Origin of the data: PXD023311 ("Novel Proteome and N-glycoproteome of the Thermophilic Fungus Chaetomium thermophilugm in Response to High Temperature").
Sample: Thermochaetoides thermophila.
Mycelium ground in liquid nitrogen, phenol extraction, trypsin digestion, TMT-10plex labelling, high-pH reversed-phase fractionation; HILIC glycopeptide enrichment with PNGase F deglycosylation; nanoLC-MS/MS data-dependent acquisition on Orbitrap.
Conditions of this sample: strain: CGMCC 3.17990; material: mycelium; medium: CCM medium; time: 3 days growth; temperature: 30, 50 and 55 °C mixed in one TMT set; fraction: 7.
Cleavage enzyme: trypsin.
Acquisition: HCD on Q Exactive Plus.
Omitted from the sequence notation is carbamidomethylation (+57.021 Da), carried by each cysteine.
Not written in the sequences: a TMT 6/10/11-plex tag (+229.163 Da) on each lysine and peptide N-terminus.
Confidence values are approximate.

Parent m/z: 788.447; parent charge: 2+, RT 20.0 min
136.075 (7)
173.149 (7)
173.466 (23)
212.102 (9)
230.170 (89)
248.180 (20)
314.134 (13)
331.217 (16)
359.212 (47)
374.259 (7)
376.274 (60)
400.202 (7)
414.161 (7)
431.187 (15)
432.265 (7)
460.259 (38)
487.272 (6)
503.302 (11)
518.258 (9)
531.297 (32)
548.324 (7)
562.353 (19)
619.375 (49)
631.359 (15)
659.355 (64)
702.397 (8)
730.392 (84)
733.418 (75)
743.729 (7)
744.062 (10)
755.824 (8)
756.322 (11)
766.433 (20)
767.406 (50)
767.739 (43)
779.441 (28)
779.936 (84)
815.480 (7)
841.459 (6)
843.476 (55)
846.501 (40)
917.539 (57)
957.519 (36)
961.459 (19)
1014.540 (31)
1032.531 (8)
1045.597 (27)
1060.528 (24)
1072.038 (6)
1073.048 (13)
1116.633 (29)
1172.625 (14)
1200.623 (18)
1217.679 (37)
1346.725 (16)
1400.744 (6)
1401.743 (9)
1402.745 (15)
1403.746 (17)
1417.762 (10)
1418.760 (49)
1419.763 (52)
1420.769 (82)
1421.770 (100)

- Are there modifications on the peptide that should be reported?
  The answer is no.

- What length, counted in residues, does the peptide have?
  Peptide length = 10 residues.

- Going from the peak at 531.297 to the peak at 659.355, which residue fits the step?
  That is a gap of 128.058, so it matches glutamine (Q) (residue mass 128.059).

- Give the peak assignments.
  m/z 376.274: y1
m/z 562.353: y2
m/z 619.375: y3
m/z 733.418: y4
m/z 846.501: y5
m/z 917.539: y6
m/z 1045.597: y7
m/z 1116.633: y8
m/z 1217.679: y9
m/z 359.212: b1
m/z 460.259: b2
m/z 531.297: b3
m/z 659.355: b4
m/z 730.392: b5
m/z 843.476: b6
m/z 957.519: b7
m/z 1014.540: b8
m/z 1200.623: b9
m/z 331.217: a1
m/z 432.265: a2
m/z 503.302: a3
m/z 631.359: a4
m/z 702.397: a5
m/z 815.480: a6
m/z 1172.625: a9
m/z 779.441: precursor-H2O²⁺
m/z 779.936: precursor-NH3²⁺
m/z 230.170: intact tag

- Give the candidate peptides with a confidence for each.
  ETAQAINGWK
ID confidence: high

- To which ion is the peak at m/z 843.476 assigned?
  m/z 843.476 corresponds to b6, i.e. the first 6 residues (ETAQAI), charge 1+.

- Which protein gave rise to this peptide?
  Large ribosomal subunit protein uL22 (CTHT_0067970, G0SGY1, Chaetomium thermophilum), residues 31 to 40.